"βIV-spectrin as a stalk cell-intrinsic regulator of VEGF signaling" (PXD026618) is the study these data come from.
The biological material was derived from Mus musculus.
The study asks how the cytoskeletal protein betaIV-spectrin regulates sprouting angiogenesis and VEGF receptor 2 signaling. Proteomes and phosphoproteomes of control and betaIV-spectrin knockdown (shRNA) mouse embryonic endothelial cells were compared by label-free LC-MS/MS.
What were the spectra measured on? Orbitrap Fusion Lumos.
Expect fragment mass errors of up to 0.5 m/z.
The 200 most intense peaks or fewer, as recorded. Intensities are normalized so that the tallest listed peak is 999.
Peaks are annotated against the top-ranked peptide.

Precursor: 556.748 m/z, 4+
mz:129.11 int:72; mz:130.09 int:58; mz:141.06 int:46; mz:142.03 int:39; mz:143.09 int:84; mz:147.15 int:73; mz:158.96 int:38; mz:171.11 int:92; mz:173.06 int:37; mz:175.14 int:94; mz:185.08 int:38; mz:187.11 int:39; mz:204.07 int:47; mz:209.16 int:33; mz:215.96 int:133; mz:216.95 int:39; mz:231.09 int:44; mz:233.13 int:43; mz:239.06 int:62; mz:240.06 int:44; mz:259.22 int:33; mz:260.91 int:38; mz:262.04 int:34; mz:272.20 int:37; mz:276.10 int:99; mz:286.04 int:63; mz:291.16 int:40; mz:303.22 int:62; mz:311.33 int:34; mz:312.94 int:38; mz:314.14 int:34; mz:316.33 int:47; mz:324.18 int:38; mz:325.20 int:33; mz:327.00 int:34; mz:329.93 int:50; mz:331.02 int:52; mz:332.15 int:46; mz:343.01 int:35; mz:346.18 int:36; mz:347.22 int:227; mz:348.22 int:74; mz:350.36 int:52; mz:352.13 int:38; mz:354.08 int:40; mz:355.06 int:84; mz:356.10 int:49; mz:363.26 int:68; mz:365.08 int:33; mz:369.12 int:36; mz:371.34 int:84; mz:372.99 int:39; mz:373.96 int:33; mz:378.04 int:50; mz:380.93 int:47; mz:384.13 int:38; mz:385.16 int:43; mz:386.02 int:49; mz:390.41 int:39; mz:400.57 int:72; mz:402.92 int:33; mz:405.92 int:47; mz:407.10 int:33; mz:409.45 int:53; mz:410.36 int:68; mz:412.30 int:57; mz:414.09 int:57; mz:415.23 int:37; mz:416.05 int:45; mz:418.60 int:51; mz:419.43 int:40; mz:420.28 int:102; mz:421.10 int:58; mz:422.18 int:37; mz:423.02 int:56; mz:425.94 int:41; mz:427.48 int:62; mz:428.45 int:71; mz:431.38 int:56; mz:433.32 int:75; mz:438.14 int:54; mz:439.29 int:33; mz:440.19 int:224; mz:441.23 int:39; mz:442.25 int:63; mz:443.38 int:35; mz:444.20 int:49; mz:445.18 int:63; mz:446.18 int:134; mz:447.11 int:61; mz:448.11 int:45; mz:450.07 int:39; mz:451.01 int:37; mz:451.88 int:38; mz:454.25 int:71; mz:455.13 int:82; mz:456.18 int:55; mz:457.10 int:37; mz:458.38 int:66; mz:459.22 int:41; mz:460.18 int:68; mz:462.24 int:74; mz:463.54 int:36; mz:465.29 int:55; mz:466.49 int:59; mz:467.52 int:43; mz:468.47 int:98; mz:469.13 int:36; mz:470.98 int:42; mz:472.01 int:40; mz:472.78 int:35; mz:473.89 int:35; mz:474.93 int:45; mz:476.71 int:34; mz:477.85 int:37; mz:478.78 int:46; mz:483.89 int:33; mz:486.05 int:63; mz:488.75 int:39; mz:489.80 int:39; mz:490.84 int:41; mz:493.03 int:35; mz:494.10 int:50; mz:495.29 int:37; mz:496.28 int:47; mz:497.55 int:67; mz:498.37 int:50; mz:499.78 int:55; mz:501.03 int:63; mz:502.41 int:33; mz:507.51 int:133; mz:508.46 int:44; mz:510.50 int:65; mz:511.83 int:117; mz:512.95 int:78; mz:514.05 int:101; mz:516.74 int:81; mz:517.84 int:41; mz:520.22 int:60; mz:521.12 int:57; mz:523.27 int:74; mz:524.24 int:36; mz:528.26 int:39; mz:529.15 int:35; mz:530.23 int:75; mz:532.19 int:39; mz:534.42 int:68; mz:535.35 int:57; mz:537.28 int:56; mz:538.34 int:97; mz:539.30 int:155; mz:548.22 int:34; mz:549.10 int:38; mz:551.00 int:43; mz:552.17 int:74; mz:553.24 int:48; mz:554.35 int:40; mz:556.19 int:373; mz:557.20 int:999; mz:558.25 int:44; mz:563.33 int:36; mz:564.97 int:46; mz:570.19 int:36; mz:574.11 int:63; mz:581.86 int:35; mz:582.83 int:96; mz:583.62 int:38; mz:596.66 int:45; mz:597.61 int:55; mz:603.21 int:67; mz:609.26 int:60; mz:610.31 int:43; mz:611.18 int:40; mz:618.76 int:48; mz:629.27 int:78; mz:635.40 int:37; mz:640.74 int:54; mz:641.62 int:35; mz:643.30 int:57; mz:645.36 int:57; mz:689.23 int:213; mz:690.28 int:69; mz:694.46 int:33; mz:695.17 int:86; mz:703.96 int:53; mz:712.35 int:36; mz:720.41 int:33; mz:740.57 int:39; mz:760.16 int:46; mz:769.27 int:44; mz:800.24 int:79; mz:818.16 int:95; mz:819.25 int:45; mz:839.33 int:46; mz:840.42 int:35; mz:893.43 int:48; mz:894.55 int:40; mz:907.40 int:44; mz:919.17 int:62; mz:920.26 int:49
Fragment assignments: a2 (143.09) | b2 (171.11) | y1 (175.14) | y2 (276.10) | b3 (286.04) | y3 (347.22) | y4 (446.18) | b10²⁺ (523.27) | prec-H2O⁴⁺ (552.17) | y5 (689.23) | y5 13C (690.28) | y6 (818.16) | y6 13C (819.25)
Putative peptide: VADPDHDHTGFLTEY[Phospho]VATR
Estimated confidence: 98%
Lower-ranked matches: none found
Elemental formula: C94H139N26O35P; Calculated monoisotopic mass: 2222.9634 Da; Bond coverage: 9 of 18; Neutral mass: 2222.963 Da; Order taken from the database: V1-A2, P4-G10, F11-T13